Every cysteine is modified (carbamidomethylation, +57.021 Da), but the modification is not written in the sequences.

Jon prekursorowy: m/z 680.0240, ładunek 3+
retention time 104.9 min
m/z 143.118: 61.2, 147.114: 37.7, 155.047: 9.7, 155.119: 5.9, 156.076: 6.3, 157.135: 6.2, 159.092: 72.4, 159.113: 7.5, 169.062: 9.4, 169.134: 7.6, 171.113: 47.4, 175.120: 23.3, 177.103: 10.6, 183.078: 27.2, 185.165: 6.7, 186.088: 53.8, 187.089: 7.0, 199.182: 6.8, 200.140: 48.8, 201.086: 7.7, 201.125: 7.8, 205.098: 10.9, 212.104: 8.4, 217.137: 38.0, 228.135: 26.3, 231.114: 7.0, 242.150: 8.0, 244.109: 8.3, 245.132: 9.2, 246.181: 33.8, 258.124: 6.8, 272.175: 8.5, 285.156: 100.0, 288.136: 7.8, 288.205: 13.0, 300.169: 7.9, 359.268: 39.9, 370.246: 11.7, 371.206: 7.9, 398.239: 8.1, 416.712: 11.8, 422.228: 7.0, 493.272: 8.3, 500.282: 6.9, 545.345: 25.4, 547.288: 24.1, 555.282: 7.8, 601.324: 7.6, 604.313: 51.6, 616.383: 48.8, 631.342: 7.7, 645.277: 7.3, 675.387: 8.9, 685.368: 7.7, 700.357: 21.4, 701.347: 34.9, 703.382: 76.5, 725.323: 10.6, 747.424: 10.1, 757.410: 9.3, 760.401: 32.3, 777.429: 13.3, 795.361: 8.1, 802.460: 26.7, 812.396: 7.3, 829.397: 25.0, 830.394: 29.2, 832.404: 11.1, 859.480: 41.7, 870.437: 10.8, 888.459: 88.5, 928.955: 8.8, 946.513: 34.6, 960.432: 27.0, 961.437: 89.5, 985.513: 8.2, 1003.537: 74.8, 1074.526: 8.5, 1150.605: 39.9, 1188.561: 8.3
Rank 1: KFAEAGVGQFGSGWAWLVK
Confidence: firm
Lower-ranked matches: nothing close
Chemical formula: C98H140N24O24; Calculated mass: 2037.0472 Da; Precursor mass error: +1.4 ppm; Explained intensity: 58%; Bond coverage: 14 of 18; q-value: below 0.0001; Source protein: Superoxide dismutase (Pden_0518, A1AZD6); Protein positions: 117-135; Taxon: Paracoccus denitrificans; Precursor neutral mass: 2037.050 Da
Interpreted peaks: y1 (147.114) | imm W (159.092) | internal-FG-CO (177.103) | internal-AE-H2O (183.078) | internal-GQ (186.088) | internal-AE (201.086) | internal-FG (205.098) | internal-AGV (228.135) | internal-GW (244.109) | y2 (246.181) | internal-WA (258.124) | internal-WL-CO (272.175) | internal-VGQ (285.156) | internal-WL (300.169) | y3 (359.268) | internal-AWL (371.206) | y9-H2O²⁺ (493.272) | y4 (545.345) | b5 (547.288) | b6 (604.313) | y5 (616.383) | a7 (675.387) | b7-H2O (685.368) | b7 (703.382) | b8 (760.401) | y6 (802.460) | y7 (859.480) | b9 (888.459) | y8 (946.513) | y9 (1003.537) | y10 (1150.605)

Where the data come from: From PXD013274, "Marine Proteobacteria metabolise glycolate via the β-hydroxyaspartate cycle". Organism: Paracoccus denitrificans PD1222. The sample: strain: PD1222; material: cells; time: mid-exponential phase; extract: SDS lysate, tryptic peptides (SP3). The protease here was trypsin. Data acquired on Q Exactive.